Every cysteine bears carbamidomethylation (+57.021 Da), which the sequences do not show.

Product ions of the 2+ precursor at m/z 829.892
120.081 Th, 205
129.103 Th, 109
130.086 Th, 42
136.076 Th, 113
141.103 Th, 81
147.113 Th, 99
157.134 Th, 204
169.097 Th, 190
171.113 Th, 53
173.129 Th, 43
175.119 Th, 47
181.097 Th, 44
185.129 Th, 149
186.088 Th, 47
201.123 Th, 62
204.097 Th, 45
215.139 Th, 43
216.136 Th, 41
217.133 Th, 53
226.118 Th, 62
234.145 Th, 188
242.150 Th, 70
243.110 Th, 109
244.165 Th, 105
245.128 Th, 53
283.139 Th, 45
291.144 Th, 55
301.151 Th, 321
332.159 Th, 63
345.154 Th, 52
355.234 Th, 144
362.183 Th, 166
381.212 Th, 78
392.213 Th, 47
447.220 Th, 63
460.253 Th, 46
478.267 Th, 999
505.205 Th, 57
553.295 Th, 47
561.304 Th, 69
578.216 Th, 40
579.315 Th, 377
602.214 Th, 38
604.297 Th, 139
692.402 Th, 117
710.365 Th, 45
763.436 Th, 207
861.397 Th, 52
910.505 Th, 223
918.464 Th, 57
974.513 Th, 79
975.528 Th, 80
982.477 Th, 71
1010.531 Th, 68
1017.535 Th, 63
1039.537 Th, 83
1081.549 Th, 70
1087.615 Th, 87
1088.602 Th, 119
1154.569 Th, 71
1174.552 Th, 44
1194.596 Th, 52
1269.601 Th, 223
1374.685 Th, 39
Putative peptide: AGGGFDDEFALTPFSK (high, 99%)
PTMs: none; Formula: C76H107N17O25; Calculated monoisotopic mass: 1657.7624 Da; Intensity explained: 56%; Protein: Transport protein USO1 (SMACR_09359, A0A8S8ZFR5); Position in protein: 1135-1150; Taxon: Sordaria macrospora
Peak identities:
| m/z | ion |
|---|---|
| 478.267 | y4 |
| 579.315 | y5 |
| 910.505 | y8 |
| 1269.601 | y11 |
| 763.436 | y7 |
| 120.081 | imm F |
| 157.134 | internal AL-CO |
| 234.145 | y2 |
| 185.129 | internal AL |
| 692.402 | y6 |
| 243.110 | b4 |
| 129.103 | y1-H2O |
| 147.113 | y1 |
| 381.212 | y3 |
| 1154.569 | y10 |
| 561.304 | y5-H2O |
| 332.159 | internal PFS |
| 505.205 | b6 |
| 217.133 | internal PF-CO |
| 245.128 | internal PF |
| 186.088 | b3 |
| 460.253 | y4-H2O |
| 215.139 | internal LT |
| 130.086 | y1-NH3 |
| 216.136 | y2-H2O |

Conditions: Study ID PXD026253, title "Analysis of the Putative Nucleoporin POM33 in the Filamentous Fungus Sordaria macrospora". The sample was prepared from Sordaria macrospora. Recorded for this sample: material: mycelium; medium: biomalt maize medium (BMM), liquid; time: 3 days growth; extract: anti-TagRFP-T pulldown, in-gel tryptic digest. Proteins were subjected to digestion with trypsin. Source instrument: Q Exactive HF. These are deconvoluted peaks, so an ion of higher charge, the precursor included, can appear at its 1+ m/z.